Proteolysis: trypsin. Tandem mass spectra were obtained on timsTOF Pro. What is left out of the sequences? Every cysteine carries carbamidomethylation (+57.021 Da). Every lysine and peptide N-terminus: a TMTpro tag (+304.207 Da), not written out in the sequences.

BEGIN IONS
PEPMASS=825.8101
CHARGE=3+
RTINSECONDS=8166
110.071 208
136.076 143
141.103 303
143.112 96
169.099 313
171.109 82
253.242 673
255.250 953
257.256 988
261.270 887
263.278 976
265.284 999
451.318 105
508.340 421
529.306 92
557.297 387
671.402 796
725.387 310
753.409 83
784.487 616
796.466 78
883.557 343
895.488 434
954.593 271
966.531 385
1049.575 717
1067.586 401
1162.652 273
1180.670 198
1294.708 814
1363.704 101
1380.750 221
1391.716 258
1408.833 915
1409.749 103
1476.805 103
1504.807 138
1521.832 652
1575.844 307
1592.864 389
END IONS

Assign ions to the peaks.
- imm(H), 110.071
- imm(Y), 136.076
- y1, 451.318
- y2, 508.340
- a2, 529.306
- b2, 557.297
- y3, 671.402
- b4, 725.387
- y4, 784.487
- y5, 883.557
- b6, 895.488
- y6, 954.593
- b7, 966.531
- b8-H2O, 1049.575
- b8, 1067.586
- b9-H2O, 1162.652
- b9, 1180.670
- b10, 1294.708
- b11-NH3, 1391.716
- y10, 1408.833
- b12-NH3, 1504.807
- b12, 1521.832
- b13-NH3, 1575.844
- b13, 1592.864

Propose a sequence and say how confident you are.
DHPAVAATLNNLAVLYGK
Probability: 99%

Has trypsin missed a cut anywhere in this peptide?
None.